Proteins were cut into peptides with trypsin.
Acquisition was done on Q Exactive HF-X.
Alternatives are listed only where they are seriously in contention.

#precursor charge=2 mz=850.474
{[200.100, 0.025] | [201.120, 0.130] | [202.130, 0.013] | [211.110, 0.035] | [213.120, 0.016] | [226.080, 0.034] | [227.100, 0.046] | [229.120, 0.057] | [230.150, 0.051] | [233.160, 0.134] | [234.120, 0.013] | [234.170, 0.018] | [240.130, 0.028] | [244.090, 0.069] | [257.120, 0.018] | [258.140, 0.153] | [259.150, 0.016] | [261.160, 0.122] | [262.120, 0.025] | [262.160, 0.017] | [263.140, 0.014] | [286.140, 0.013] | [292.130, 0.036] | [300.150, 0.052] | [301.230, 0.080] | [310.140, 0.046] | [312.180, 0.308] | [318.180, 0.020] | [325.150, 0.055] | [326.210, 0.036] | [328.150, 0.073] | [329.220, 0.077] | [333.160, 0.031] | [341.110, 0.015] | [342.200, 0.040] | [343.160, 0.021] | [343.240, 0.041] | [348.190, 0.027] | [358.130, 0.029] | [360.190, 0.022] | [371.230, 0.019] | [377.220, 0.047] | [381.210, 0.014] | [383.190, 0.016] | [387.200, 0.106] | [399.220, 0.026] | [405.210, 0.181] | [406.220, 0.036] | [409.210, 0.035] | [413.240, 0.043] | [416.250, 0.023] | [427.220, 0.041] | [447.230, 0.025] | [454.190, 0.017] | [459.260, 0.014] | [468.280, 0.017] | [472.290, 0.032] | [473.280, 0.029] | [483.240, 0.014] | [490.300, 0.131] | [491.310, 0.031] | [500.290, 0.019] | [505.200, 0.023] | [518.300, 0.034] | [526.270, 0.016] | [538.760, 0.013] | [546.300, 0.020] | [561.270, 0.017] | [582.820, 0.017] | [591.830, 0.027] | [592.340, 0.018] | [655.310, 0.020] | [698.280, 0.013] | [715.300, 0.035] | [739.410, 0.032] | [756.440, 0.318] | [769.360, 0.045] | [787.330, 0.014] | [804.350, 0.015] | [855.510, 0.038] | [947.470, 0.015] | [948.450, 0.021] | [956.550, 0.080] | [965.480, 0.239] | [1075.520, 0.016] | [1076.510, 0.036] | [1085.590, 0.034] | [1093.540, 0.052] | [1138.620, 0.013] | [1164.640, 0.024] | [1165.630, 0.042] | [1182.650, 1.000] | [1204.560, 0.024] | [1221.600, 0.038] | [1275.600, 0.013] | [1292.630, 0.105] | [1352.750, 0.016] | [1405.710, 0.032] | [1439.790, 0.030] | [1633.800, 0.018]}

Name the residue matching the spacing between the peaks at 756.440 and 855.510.
The difference is 99.070, which corresponds to valine (V), residue mass 99.068.

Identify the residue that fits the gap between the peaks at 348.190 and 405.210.
The step is 57.020; glycine (G) has residue mass 57.021 and matches it.

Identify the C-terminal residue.
Arginine, symbol R.

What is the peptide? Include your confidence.
1. FLSGIPETVPLSAVNR: 99%

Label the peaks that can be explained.
261.16: b2
310.14: int PET-H2O
328.15: int PET
348.19: b3
371.23: int LSGI
377.22: a4
387.20: b4-H2O
405.21: b4
427.22: int PETV
459.26: y4
468.28: int PLSAV
490.30: a5
500.29: b5-H2O
518.30: b5
546.30: y5
582.82: y11-H2O++
591.83: y11++
739.41: y7-NH3
756.44: y7
855.51: y8
956.55: y9
1085.59: y10
1164.64: y11-H2O
1165.63: y11-NH3
1182.65: y11
1352.75: y13
1439.79: y14

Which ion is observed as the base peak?
The peak at m/z 1182.650 is the ion y11, which here means the last 11 residues (PETVPLSAVNR), charge 1+.

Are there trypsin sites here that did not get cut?
No.

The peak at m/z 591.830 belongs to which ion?
m/z 591.830 is assigned as y11++, that is, the last 11 residues (PETVPLSAVNR), charge 2+.

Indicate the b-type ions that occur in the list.
b2, b3, b4 and b5.